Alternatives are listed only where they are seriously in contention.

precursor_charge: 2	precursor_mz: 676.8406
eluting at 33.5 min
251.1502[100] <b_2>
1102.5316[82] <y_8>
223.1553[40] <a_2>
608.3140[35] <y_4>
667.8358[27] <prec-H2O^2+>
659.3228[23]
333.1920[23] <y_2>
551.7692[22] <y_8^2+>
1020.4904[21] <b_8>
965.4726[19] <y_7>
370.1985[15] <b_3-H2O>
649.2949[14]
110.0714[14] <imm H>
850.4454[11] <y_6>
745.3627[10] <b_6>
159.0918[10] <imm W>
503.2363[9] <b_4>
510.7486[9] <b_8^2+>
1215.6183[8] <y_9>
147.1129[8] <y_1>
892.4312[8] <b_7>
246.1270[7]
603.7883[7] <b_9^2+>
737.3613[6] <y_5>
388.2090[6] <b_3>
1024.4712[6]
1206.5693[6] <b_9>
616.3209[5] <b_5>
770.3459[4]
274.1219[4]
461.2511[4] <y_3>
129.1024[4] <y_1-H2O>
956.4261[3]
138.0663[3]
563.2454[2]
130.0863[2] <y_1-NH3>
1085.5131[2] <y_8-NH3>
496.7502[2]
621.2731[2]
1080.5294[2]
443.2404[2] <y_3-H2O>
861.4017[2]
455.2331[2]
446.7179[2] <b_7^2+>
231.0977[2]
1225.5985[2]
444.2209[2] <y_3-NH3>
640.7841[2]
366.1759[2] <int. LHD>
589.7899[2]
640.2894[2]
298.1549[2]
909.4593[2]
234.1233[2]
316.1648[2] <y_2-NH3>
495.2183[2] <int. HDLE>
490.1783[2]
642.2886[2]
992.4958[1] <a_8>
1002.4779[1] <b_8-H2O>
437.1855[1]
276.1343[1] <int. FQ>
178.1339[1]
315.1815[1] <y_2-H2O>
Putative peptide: HLHDLEFQWK [99%]
Molecular formula: C64H89N17O16; Monoisotopic mass: 1351.6673 Da; Mass error: -0.5 ppm; Explained intensity: 84%; Cleavages seen: 9 of 9; Stretches of unproven order: none

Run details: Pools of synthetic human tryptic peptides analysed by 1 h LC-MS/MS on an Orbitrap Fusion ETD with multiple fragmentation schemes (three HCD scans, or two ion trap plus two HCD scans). Fragmentation used: HCD. Material: synthetic peptides.